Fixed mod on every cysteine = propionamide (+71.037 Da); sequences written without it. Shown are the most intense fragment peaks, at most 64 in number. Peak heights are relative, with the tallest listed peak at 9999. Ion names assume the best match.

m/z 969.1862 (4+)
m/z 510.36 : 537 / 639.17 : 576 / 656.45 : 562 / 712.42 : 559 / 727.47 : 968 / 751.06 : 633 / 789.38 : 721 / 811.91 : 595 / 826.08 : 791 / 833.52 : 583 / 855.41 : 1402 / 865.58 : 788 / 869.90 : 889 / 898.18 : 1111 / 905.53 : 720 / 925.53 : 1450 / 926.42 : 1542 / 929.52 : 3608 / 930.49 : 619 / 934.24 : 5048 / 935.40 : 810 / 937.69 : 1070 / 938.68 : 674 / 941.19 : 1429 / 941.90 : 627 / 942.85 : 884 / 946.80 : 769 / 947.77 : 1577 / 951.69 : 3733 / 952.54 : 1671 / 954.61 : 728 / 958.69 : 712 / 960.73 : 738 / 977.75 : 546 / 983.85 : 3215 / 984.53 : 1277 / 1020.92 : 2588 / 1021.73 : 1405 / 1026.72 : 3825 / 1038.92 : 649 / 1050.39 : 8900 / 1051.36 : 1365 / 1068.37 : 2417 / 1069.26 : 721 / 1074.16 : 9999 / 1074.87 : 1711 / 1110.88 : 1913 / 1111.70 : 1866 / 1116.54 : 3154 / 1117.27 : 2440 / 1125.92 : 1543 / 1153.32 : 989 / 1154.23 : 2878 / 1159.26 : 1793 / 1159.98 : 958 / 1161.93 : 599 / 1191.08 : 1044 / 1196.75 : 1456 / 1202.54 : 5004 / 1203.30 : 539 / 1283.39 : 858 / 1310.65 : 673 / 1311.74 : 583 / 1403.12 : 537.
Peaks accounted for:
1310.65 y11+
811.91 y14++ +NVV
1068.37 y19++
855.41 y23+++
983.85 y27+++
727.47 b7+
926.42 b9+ +AQ
947.77 b19++
510.36 b5-H2O+
Likeliest peptide: AAQEQQAAQGAEQAQDNGPKDDNVVDADFKEVDEDK
Est. probability: 0.90
Mods: none | Monoisotopic mass: 3872.7209 Da | Error: -1.3 ppm | Bonds covered: 7 of 35 | Measured neutral mass: 3872.716 Da | Residues the ladder does not order: A1-A7, A8-Q9, G10-Q13, A14-N17, G18-P19, K20-D22, N23-V25, D26-K36

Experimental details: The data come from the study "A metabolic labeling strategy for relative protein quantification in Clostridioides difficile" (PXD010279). organism=Clostridioides difficile 630. The sample: strain: 630Δerm; material: cells; extract: cytosolic protein fraction; medium: brain heart infusion (BHI) complex medium; time: late exponential phase; internal standard: 15N-labelled cells grown on 15N-CDCM. Digestion of the proteins employed trypsin. Spectra from LTQ Orbitrap Velos, fragmentation method CID. Fragment m/z values are accurate only to about 0.5.